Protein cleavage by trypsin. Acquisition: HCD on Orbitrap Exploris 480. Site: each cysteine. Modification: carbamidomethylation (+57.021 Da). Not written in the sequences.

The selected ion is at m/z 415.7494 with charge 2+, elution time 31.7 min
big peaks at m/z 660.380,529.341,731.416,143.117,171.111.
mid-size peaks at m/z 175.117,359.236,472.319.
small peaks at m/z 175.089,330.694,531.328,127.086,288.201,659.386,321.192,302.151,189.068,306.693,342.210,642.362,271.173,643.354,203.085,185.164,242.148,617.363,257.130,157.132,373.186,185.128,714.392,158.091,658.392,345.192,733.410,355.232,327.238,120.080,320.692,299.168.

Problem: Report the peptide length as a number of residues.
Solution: Number of residues: 8.

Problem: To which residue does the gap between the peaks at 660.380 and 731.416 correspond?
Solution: Observed 71.036, residue mass 71.037, matched to alanine (A).

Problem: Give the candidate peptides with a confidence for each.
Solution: VAMGLALR
Assignment confidence: 99%
Competing matches: -

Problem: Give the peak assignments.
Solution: 143.117 a2, 157.132 internal LA-CO, 158.091 y1-NH3, 171.111 b2, 175.089 internal AM-CO, 175.117 y1, 185.128 internal LA, 189.068 internal MG, 203.085 internal AM, 242.148 internal GLA, 271.173 y2-NH3, 288.201 y2, 302.151 b3, 330.694 y6 2+, 342.210 y3-NH3, 355.232 internal GLAL, 359.236 y3, 373.186 internal AMGL, 472.319 y4, 529.341 y5, 643.354 y6-NH3, 660.380 y6, 714.392 y7-NH3, 731.416 y7

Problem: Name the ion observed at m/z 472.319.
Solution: m/z 472.319, ion y4, the last 4 residues (LALR), charge 1+.

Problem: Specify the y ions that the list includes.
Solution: y1, y2, y3, y4, y5, y6 and y7.

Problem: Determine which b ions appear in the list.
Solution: b2 and b3.

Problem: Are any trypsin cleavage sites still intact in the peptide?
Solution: The peptide contains none.